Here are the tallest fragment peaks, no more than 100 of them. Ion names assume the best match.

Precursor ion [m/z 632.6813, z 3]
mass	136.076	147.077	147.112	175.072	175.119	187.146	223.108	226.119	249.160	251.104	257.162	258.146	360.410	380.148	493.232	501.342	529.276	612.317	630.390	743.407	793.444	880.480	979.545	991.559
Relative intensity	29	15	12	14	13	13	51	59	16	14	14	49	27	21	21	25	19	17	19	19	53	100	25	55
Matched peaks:
136.076 immonium Y
147.077 a2
147.112 y1
175.072 b2
223.108 int(SY-CO)
226.119 int(PQ)
251.104 int(SY)
257.162 y2-H2O
258.146 y2-NH3
380.148 int(SYE)
493.232 int(SYEL)
501.342 y4
529.276 int(PQFGV)
630.390 y5
793.444 y6
880.480 y7
979.545 y8
Match: SSPQFGVTLVSYELLQK
How sure: probable, 90%
Alternative assignments: -
Modified residues: none; Chemical formula: C87H138N20O27; Theoretical neutral mass: 1895.0040 Da; Precursor error: +9.5 ppm; Intensity explained: 77%; Backbone bonds with an ion: 7 of 16; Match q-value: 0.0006; Protein: Calcium-binding mitochondrial carrier protein (mcfO, Q54RB9); Organism: Dictyostelium discoideum; Precursor neutral mass: 1895.022 Da

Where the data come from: The sample was obtained from Dictyostelium discoideum. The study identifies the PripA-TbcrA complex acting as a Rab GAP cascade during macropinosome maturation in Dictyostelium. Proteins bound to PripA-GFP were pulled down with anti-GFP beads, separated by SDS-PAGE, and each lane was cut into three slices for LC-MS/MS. Cleaved with trypsin. For these measurements the instrument was Q Exactive and fragmentation was done by HCD.